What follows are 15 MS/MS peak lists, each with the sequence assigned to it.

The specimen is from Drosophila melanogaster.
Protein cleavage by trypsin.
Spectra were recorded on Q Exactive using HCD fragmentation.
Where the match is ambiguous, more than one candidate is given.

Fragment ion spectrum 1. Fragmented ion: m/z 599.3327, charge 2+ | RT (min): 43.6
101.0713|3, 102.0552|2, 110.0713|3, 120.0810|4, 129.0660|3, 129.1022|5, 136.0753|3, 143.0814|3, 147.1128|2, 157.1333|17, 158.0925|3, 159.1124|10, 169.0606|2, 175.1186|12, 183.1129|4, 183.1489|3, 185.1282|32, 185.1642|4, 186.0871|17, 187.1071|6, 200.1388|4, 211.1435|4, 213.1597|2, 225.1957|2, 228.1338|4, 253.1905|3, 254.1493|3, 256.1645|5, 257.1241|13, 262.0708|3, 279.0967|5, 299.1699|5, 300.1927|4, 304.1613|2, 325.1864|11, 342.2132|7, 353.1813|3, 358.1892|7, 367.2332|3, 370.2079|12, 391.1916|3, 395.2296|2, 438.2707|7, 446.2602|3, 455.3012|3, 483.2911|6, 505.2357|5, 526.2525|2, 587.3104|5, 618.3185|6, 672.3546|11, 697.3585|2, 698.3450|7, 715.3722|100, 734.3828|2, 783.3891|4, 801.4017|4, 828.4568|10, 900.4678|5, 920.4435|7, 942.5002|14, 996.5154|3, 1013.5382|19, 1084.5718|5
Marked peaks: y1 +R at 175.1186; y2 +E at 304.1613; y3 +S at 391.1916; y4 +N at 505.2357; y5 +L at 618.3185; y6 +P at 715.3722; y6^2 at 358.1892; y7 +L at 828.4568; y8 +N at 942.5002; y9 +A at 1013.5382; y10 +A at 1084.5718; b2 +LA at 185.1282; b3 +A at 256.1645; b4 +N at 370.2079; b5 +L at 483.2911; y1-NH3 at 158.0925; y6-H2O at 697.3585; y6-NH3 at 698.3450; y9-NH3 at 996.5154; b4-NH3 at 353.1813; a2 at 157.1333; a4 at 342.2132; AA internal at 143.0814; LP-CO internal at 183.1489; AN internal at 186.0871; NL-CO internal at 200.1388; LP internal at 211.1435; NL internal at 228.1338; AAN internal at 257.1241; ANL internal at 299.1699; NLP internal at 325.1864; NLPL internal at 438.2707; imm. E at 102.0552
Likeliest peptide: LAANLPLNSER 99%
Theoretical neutral mass: 1196.6513 Da
Precursor neutral mass: 1196.651 Da

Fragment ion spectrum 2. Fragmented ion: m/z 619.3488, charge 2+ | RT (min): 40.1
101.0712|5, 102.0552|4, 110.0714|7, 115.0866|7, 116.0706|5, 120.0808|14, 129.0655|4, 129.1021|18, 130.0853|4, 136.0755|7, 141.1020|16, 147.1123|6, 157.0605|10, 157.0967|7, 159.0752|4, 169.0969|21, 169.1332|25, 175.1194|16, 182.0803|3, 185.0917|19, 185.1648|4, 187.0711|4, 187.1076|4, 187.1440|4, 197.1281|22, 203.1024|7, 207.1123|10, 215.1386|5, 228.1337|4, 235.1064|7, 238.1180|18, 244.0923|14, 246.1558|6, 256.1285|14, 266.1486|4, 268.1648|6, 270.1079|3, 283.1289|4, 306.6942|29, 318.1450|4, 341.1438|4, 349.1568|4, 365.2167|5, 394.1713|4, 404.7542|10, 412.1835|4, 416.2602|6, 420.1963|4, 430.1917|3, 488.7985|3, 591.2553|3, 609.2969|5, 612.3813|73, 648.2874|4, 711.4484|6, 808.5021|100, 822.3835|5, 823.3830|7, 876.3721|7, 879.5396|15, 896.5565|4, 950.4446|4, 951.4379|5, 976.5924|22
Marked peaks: y1 +R at 175.1194; y2 +A at 246.1558; y4 +AV at 416.2602; y6 +PV at 612.3813; y6^2 at 306.6942; y7 +V at 711.4484; y8 +P at 808.5021; y8^2 at 404.7542; y9 +A at 879.5396; y10 +P at 976.5924; y10^2 at 488.7985; b5 at 430.1917; b2-H2O at 157.0605; b3-H2O at 244.0923; b4-H2O at 341.1438; b5-H2O at 412.1835; PA-CO internal at 141.1020; SP-CO internal at 157.0967; PA internal at 169.0969; PV-CO internal at 169.1332; SP internal at 185.0917; PV internal at 197.1281; SPA-H2O internal at 238.1180; SPA internal at 256.1285; PAP internal at 266.1486; APV internal at 268.1648; PAPV internal at 365.2167
Likeliest peptide: SSSPAPVPVAVAR 99%
Theoretical neutral mass: 1236.6826 Da
Precursor neutral mass: 1236.683 Da

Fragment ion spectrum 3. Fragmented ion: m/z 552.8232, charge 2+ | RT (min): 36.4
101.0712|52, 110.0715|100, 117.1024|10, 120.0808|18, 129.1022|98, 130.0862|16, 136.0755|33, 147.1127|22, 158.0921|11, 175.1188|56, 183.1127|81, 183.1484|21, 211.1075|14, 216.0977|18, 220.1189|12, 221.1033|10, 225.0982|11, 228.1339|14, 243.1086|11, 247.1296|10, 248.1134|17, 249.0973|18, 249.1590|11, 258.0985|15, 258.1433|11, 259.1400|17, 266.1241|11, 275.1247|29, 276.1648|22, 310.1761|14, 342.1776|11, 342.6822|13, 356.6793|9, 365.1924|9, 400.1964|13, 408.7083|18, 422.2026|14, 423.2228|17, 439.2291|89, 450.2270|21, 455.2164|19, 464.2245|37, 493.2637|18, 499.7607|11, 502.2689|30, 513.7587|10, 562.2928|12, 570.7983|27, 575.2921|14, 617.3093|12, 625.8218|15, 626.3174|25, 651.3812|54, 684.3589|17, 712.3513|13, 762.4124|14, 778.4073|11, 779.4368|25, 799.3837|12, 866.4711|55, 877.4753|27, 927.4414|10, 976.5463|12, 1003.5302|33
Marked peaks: y1 +K at 147.1127; y3 +FE at 423.2228; y6 +NQL at 778.4073; y7 +V at 877.4753; y8 +V at 976.5463; y1-H2O at 129.1022; y1-NH3 at 130.0862; y2-H2O at 258.1433; b5-H2O^2 at 276.1648; imm. Q at 101.0712; imm. F at 120.0808
Likeliest peptide: KVVNQLFEK 90%
Theoretical neutral mass: 1103.6339 Da
Precursor neutral mass: 1103.632 Da

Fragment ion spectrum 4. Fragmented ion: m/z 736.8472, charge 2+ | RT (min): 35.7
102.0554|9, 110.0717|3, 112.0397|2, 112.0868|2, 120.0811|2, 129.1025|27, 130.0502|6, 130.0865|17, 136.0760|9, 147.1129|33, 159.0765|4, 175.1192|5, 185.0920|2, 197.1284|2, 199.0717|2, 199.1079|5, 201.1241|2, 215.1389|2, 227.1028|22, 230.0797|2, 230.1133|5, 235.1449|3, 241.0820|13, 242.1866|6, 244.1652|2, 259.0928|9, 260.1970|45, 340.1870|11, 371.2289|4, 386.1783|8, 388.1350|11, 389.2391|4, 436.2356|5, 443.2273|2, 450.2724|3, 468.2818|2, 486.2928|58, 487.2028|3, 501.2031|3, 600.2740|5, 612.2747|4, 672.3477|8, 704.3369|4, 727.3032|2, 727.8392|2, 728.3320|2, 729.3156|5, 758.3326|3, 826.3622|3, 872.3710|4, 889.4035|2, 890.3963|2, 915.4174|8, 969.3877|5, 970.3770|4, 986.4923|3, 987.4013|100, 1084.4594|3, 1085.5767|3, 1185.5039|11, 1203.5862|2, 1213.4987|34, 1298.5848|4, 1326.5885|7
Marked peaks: y1 +K at 147.1129; y2 +L at 260.1970; y3 +E at 389.2391; y4 +P at 486.2928; y7^2 +RND at 436.2356; y8 +D at 986.4923; b1 +(ac)-S at 130.0502; b2 +E at 259.0928; b3 +E at 388.1350; b4 +V at 487.2028; b6 +DR at 758.3326; b7 +N at 872.3710; b8 +D at 987.4013; b9 +P at 1084.4594; b10 +E at 1213.4987; b11 +L at 1326.5885; y1-H2O at 129.1025; y1-NH3 at 130.0865; y2-H2O at 242.1866; y3-H2O at 371.2289; y4-H2O at 468.2818; b2-H2O at 241.0820; b8-H2O at 969.3877; b8-NH3 at 970.3770; a1 at 102.0554; a10 at 1185.5039; a11 at 1298.5848; precursor-H2O^2 at 727.8392; precursor-NH3^2 at 728.3320; PE-CO internal at 199.1079; PE internal at 227.1028; ND internal at 230.0797; PEL internal at 340.1870; DRN internal at 386.1783; DRND internal at 501.2031; imm. R-NH3 at 112.0868
Likeliest peptide: (ac)-SEEVDRNDPELK 99%
Theoretical neutral mass: 1471.6791 Da
Precursor neutral mass: 1471.680 Da

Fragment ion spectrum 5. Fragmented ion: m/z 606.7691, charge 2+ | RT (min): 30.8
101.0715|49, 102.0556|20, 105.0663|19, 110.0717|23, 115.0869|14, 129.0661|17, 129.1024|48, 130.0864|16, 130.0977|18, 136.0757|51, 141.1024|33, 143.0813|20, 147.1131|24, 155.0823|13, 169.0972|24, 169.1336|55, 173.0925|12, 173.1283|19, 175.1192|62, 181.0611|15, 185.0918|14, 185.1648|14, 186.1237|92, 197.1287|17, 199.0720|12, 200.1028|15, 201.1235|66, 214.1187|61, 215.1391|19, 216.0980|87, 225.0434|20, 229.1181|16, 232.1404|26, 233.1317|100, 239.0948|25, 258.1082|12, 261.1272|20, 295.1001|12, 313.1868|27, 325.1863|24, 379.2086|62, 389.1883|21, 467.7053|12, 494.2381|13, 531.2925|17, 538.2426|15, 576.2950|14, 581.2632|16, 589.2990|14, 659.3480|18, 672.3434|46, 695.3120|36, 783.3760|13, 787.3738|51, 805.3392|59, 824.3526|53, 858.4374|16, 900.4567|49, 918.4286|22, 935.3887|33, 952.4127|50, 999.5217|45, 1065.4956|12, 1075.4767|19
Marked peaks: y1 +R at 175.1192; y2 +G at 232.1404; y3 +F at 379.2086; y4 +D at 494.2381; y5 +S at 581.2632; y6 +N at 695.3120; y7 +E at 824.3526; y8 +Q at 952.4127; y9 +L at 1065.4956; b2 +M(ox)L at 261.1272; b3 +Q at 389.1883; y8-NH3 at 935.3887; y8-H2O^2 at 467.7053; b2-CH4SO at 197.1287; b3-CH4SO at 325.1863; a2 at 233.1317; imm. Q at 101.0715; imm. E at 102.0556
Likeliest peptide: M(ox)LQENSDFGR 99%
Theoretical neutral mass: 1211.5241 Da
Precursor neutral mass: 1211.524 Da

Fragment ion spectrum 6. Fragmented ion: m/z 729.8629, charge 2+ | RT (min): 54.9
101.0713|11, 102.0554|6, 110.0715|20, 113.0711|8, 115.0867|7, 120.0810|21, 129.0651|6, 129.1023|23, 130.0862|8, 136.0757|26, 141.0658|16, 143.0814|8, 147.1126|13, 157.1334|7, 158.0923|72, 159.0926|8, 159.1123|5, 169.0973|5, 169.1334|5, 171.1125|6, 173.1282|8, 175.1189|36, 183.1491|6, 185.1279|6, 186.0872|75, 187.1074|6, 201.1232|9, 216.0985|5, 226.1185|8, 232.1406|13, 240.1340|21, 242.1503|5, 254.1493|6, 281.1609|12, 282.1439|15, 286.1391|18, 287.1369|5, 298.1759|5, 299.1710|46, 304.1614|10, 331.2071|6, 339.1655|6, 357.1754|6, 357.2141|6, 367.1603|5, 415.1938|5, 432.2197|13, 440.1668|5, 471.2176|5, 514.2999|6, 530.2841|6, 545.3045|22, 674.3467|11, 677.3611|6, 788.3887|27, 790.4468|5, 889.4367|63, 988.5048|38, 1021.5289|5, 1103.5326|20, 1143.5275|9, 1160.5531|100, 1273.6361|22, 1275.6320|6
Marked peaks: y1 +R at 175.1189; y2 +E at 304.1614; y3 +Q at 432.2197; y4 +L at 545.3045; y5 +E at 674.3467; y6 +N at 788.3887; y7 +T at 889.4367; y8 +V at 988.5048; y9 +D at 1103.5326; y10 +G at 1160.5531; y11 +L at 1273.6361; b2 +NA at 186.0872; b3 +L at 299.1710; b5 +GD at 471.2176; y2-NH3 at 287.1369; y3-NH3 at 415.1938; y10-NH3 at 1143.5275; b3-H2O at 281.1609; b3-NH3 at 282.1439; b4-NH3 at 339.1655; a2 at 158.0923; AL-CO internal at 157.1334; LG internal at 171.1125; VT-CO internal at 173.1282; AL internal at 185.1279; VT internal at 201.1232; TN internal at 216.0985; LQ internal at 242.1503; LGD internal at 286.1391; NEL internal at 357.1754; imm. Q at 101.0713; imm. E at 102.0554
Likeliest peptide: NALGDVTNELQER 99%
Theoretical neutral mass: 1457.7110 Da
Precursor neutral mass: 1457.711 Da

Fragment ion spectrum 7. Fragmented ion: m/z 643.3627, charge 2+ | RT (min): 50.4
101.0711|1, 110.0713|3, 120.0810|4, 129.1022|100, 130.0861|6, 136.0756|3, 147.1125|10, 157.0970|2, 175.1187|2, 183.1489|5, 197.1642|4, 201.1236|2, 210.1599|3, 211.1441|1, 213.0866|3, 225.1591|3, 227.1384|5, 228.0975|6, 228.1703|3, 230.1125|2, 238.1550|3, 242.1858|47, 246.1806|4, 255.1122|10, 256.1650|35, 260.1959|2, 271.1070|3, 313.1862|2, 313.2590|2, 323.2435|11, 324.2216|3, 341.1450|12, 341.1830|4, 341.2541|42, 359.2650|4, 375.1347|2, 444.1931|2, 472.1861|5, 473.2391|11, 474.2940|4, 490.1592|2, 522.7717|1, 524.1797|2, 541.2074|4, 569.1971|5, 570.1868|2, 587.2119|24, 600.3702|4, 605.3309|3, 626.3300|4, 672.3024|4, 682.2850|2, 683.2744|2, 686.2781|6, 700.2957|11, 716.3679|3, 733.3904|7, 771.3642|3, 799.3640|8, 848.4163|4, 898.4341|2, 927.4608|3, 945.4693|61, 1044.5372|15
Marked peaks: y1 +K at 147.1125; y2 +V at 246.1806; y3 +I at 359.2650; y4 +D at 474.2940; y5 +M at 605.3309; y6 +Q at 733.3904; y7 +D at 848.4163; y8 +P at 945.4693; y8^2 at 473.2391; y9 +V at 1044.5372; y9^2 at 522.7717; b2 +LK at 242.1858; b3 +V at 341.2541; b8 at 927.4608; y1-H2O at 129.1022; y1-NH3 at 130.0861; y2-H2O at 228.1703; y6-NH3 at 716.3679; b2-NH3 at 225.1591; b3-H2O at 323.2435; a3 at 313.2590; PD internal at 213.0866; PDQ internal at 341.1450; DQM internal at 375.1347; PDQM internal at 472.1861; DQMD internal at 490.1592; PDQMD internal at 587.2119; PDQMDI internal at 700.2957; imm. Q at 101.0711
Likeliest peptide: LKVPDQMDIVK 99%
Theoretical neutral mass: 1284.7112 Da
Precursor neutral mass: 1284.711 Da

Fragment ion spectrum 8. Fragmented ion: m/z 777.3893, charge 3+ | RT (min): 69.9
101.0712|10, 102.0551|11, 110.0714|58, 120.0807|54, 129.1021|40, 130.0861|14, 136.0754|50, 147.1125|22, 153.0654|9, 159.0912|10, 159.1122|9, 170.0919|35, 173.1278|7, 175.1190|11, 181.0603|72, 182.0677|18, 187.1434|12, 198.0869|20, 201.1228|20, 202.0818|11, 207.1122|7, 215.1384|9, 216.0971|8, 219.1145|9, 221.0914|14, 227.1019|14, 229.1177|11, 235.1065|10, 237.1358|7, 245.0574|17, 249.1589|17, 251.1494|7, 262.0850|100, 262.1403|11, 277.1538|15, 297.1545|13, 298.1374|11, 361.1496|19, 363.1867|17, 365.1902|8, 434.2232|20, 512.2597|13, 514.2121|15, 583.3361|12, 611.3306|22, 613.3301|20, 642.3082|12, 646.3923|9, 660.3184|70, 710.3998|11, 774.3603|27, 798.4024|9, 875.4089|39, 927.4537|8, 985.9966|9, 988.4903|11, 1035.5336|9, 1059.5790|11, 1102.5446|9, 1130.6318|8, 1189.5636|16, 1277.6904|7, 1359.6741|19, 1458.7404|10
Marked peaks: y1 +K at 147.1125; y2 +D at 262.1403; y3 +T at 363.1867; y4 +A at 434.2232; y6 +PE at 660.3184; y7 +N at 774.3603; y8 +T at 875.4089; y9 +L at 988.4903; y10 +N at 1102.5446; y11 +S at 1189.5636; y13 +GI at 1359.6741; y14 +V at 1458.7404; y15^2 +H at 798.4024; b2 +NM(ox) at 262.0850; b3 +V at 361.1496; y1-H2O at 129.1021; y1-NH3 at 130.0861; y6-H2O at 642.3082; b2-CH4SO at 198.0869; b2-NH3 at 245.0574; b3-CH4SO at 297.1545; IS-CO internal at 173.1278; LT-CO internal at 187.1434; IS internal at 201.1228; SN internal at 202.0818; LT internal at 215.1384; TN internal at 216.0971; PE internal at 227.1019; HV internal at 237.1358; LH internal at 251.1494; PEA internal at 298.1374; NLH internal at 365.1902; FNLH internal at 512.2597; PEATD internal at 514.2121; imm. E at 102.0551; imm. H at 110.0714; imm. F at 120.0807
Likeliest peptide: NM(ox)VFNLHVGISNLTNPEATDK 99%
Theoretical neutral mass: 2329.1372 Da
Precursor neutral mass: 2329.146 Da

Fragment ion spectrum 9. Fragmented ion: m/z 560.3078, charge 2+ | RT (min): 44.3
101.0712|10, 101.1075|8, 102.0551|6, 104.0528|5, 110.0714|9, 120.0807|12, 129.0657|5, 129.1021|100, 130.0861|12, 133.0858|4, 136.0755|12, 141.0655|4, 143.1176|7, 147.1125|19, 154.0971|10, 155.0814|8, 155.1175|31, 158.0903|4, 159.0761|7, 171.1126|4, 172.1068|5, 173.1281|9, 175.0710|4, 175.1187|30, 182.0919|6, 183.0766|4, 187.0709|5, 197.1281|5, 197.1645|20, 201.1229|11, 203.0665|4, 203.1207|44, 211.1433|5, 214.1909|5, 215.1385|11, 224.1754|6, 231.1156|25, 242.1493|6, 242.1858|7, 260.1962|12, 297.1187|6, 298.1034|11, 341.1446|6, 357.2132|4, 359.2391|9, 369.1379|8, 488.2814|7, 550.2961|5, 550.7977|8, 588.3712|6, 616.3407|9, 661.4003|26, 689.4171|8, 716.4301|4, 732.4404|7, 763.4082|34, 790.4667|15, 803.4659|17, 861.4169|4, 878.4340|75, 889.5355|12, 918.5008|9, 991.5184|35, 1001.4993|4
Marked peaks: y1 +R at 175.1187; y3 +AL at 359.2391; y4 +E at 488.2814; y5 +Q at 616.3407; y6 +F at 763.4082; y7 +D at 878.4340; y8 +I at 991.5184; b2 +KI at 242.1858; b3 +D at 357.2132; y1-NH3 at 158.0903; b2-H2O at 224.1754; a1 at 101.1075; a2 at 214.1909; imm. Q at 101.0712; imm. E at 102.0551; imm. F at 120.0807
Likeliest peptide: KIDFQEALR 90%
Theoretical neutral mass: 1118.6084 Da
Precursor neutral mass: 1118.601 Da

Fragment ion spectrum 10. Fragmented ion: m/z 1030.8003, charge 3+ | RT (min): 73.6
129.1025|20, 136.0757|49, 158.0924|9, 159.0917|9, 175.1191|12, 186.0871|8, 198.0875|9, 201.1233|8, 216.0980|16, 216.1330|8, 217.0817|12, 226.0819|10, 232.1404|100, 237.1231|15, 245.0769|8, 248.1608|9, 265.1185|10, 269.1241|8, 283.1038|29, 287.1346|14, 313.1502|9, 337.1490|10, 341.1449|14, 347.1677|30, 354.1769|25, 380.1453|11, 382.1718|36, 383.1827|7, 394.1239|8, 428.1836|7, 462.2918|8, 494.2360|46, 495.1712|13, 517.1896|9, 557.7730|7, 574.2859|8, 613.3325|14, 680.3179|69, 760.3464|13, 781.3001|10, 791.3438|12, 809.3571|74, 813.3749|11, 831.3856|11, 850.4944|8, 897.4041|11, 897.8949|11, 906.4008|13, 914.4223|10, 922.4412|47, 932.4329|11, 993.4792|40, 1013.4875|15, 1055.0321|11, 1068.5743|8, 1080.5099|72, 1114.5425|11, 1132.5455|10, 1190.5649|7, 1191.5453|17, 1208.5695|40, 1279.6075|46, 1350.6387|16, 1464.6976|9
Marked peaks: y1 +R at 175.1191; y2 +G at 232.1404; y3 +D at 347.1677; y4 +F at 494.2360; y5 +W at 680.3179; y6 +E at 809.3571; y7 +I at 922.4412; y8 +A at 993.4792; y9 +S at 1080.5099; y10 +Q at 1208.5695; y11 +A at 1279.6075; y12 +A at 1350.6387; y13 +N at 1464.6976; b6 at 574.2859; b8 +GE at 760.3464; b9 +A at 831.3856; b10 +T at 932.4329; b12 +VT at 1132.5455; b18^2 at 906.4008; y1-NH3 at 158.0924; y6-H2O at 791.3438; y10-H2O at 1190.5649; y10-NH3 at 1191.5453; b4-H2O at 341.1449; b9-H2O at 813.3749; b10-H2O at 914.4223; b11-H2O at 1013.4875; b12-H2O at 1114.5425; b12-H2O^2 at 557.7730; b18-NH3^2 at 897.8949; NA internal at 186.0871; TN-H2O internal at 198.0875; TV internal at 201.1233; TN internal at 216.0980; SK internal at 216.1330; DT internal at 217.0817; TY-CO internal at 237.1231; TY internal at 265.1185; TNA-H2O internal at 269.1241; TNA internal at 287.1346; TYD internal at 380.1453; YDD internal at 394.1239; TYDD internal at 495.1712; imm. Y at 136.0757; imm. W at 159.0917
Likeliest peptide: ETGASKGEATVTYDDTNAAQSAIEWFDGR 99%
Theoretical neutral mass: 3089.3850 Da
Precursor neutral mass: 3089.379 Da

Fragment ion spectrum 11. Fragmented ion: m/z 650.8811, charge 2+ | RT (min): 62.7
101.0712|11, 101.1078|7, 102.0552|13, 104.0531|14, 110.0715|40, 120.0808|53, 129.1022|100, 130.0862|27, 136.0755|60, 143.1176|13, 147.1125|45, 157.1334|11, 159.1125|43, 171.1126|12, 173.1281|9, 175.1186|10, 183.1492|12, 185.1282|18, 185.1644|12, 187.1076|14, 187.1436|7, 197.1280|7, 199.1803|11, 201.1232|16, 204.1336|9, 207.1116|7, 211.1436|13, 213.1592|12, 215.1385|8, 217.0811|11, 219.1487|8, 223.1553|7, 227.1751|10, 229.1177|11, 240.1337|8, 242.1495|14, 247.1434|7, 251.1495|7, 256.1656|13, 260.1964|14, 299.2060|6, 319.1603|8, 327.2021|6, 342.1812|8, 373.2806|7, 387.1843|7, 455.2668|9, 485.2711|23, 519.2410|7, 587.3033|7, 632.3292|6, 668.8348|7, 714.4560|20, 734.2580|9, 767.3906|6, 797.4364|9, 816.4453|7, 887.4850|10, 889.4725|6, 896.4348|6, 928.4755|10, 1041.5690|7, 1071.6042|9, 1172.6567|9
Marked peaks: y1 +K at 147.1125; y2 +I at 260.1964; y3 +L at 373.2806; y6 +PLM at 714.4560; y9 +LED at 1071.6042; y10 +T at 1172.6567; b5 at 587.3033; b7 +PL at 797.4364; b8 +M at 928.4755; b9 +L at 1041.5690; y1-H2O at 129.1022; y1-NH3 at 130.0862; a1 at 101.1078; imm. E at 102.0552; imm. M at 104.0531
Likeliest peptide: KTLEDPLMLIK 99%
Theoretical neutral mass: 1299.7472 Da
Precursor neutral mass: 1299.748 Da

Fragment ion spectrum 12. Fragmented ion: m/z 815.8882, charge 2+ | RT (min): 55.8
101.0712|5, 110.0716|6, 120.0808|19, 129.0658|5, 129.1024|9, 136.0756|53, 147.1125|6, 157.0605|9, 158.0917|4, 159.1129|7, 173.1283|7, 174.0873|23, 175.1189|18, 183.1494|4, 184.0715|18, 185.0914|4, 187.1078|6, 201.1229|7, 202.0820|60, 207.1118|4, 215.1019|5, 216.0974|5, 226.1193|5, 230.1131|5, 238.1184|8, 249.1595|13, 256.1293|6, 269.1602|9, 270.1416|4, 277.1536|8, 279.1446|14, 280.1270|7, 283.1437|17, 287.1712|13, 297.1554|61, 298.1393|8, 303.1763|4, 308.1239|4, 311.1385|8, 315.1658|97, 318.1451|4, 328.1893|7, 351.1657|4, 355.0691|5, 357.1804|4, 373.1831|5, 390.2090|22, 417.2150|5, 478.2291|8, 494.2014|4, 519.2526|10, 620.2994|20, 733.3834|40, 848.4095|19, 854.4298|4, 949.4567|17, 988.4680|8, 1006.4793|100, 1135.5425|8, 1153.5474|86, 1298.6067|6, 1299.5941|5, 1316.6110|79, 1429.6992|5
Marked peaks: y1 +R at 175.1189; y2 +Q at 303.1763; y3 +S at 390.2090; y4 +E at 519.2526; y5 +T at 620.2994; y6 +L at 733.3834; y7 +D at 848.4095; y8 +T at 949.4567; y9 +G at 1006.4793; y10 +F at 1153.5474; y11 +Y at 1316.6110; y12 +I at 1429.6992; b2 +NS at 202.0820; b3 +I at 315.1658; b4 +Y at 478.2291; y1-NH3 at 158.0917; y3-NH3 at 373.1831; y9-H2O at 988.4680; y10-H2O at 1135.5425; y11-H2O at 1298.6067; y11-NH3 at 1299.5941; b2-H2O at 184.0715; b3-H2O at 297.1554; b3-NH3 at 298.1393; a2 at 174.0873; a3 at 287.1712; SI-CO internal at 173.1283; SI internal at 201.1229; SQ internal at 216.0974; IY-CO internal at 249.1595; IY internal at 277.1536; YF-CO internal at 283.1437; YF internal at 311.1385; imm. Q at 101.0712; imm. F at 120.0808; imm. Y at 136.0756
Likeliest peptide: NSIYFGTDLTESQR 99%
Theoretical neutral mass: 1629.7635 Da
Precursor neutral mass: 1629.762 Da

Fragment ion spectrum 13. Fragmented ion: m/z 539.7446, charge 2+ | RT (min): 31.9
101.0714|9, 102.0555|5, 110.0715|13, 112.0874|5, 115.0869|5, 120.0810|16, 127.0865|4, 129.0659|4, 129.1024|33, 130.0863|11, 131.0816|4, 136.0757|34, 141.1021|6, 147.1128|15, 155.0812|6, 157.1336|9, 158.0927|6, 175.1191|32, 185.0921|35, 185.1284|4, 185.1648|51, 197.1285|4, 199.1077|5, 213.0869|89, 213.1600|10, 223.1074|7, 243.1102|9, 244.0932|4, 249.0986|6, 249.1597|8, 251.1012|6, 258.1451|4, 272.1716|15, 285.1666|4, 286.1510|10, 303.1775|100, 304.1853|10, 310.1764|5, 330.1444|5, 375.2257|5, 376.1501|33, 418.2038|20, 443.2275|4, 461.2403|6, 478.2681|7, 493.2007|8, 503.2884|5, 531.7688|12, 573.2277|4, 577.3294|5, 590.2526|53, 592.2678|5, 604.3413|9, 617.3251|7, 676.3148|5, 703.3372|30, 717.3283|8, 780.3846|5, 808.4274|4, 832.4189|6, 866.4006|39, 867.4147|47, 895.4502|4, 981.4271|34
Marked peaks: y1 +R at 175.1191; y2 +Q at 303.1775; y3 +D at 418.2038; y5 +GD at 590.2526; y6 +L at 703.3372; y7 +Y at 866.4006; y8 +D at 981.4271; b2 +PD at 213.0869; b3 +Y at 376.1501; y1-NH3 at 158.0927; y2-H2O at 285.1666; y2-NH3 at 286.1510; y5-NH3 at 573.2277; a2 at 185.0921; DQ internal at 244.0932; imm. Q at 101.0714; imm. R-NH3 at 112.0874; imm. Y at 136.0757
Likeliest peptide: PDYLGDDQR 99%
Theoretical neutral mass: 1077.4727 Da
Precursor neutral mass: 1077.475 Da

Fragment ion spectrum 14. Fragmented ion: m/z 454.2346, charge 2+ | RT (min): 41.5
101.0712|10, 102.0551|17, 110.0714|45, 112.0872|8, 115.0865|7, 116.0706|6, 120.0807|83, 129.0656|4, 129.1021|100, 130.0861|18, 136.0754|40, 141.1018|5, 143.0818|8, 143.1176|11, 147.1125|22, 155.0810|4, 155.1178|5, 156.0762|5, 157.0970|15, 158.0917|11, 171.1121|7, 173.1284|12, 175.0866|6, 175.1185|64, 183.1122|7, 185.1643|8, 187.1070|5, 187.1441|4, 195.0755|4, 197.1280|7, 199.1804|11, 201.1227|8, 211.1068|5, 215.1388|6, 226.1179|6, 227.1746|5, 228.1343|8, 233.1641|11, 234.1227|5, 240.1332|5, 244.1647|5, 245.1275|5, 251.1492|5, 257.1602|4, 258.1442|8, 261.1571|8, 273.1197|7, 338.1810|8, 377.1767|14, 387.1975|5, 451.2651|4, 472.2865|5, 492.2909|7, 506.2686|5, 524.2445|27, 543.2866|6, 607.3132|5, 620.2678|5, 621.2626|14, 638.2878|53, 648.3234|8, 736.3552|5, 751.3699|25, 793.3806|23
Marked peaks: y1 +R at 175.1185; y3 +SD at 377.1767; y4 +F at 524.2445; y5 +N at 638.2878; y6 +I at 751.3699; b2 +GV at 157.0970; y1-NH3 at 158.0917; y2-NH3 at 273.1197; y5-NH3 at 621.2626; a2 at 129.1021; IN internal at 228.1343; imm. R-NH3 at 112.0872; imm. F at 120.0807
Likeliest peptide: GVINFSDR 99%
Theoretical neutral mass: 906.4559 Da
Precursor neutral mass: 906.455 Da

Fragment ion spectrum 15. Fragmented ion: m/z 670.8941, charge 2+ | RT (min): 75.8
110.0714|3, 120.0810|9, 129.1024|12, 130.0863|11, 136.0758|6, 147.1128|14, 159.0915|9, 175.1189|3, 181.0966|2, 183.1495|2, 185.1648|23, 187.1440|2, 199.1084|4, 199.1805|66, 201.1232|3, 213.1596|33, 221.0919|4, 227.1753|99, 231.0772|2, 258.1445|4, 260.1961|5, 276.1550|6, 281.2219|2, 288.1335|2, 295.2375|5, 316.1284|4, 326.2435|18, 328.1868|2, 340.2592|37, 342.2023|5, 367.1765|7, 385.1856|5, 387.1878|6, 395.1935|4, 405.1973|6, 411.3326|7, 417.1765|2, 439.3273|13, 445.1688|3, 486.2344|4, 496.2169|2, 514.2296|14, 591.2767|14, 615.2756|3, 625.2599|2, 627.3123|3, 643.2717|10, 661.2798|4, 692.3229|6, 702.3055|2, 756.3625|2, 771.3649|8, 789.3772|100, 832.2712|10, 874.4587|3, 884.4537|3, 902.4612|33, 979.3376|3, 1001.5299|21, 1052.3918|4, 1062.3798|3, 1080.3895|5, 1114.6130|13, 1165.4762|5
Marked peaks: y1 +K at 147.1128; y2 +E at 276.1550; y3 +E at 405.1973; y4 +W at 591.2767; y5 +T at 692.3229; y6 +P at 789.3772; y6^2 at 395.1935; y7 +I at 902.4612; y8 +V at 1001.5299; y9 +I at 1114.6130; b2 +LL at 227.1753; b3 +I at 340.2592; b4 +V at 439.3273; y1-H2O at 129.1024; y1-NH3 at 130.0863; y2-H2O at 258.1445; y3-H2O at 387.1878; y6-H2O at 771.3649; y7-H2O at 884.4537; a2 at 199.1805; a4 at 411.3326; PT-H2O internal at 181.0966; IV-CO internal at 185.1648; PT internal at 199.1084; IV internal at 213.1596; TW internal at 288.1335; WE internal at 316.1284; LIV internal at 326.2435; PTW-H2O internal at 367.1765; PTW internal at 385.1856; TWE internal at 417.1765; WEE internal at 445.1688; PTWE internal at 514.2296; PTWEE internal at 643.2717; imm. W at 159.0915
Likeliest peptide: LLIVIPTWEEK 99%
Theoretical neutral mass: 1339.7751 Da
Precursor neutral mass: 1339.774 Da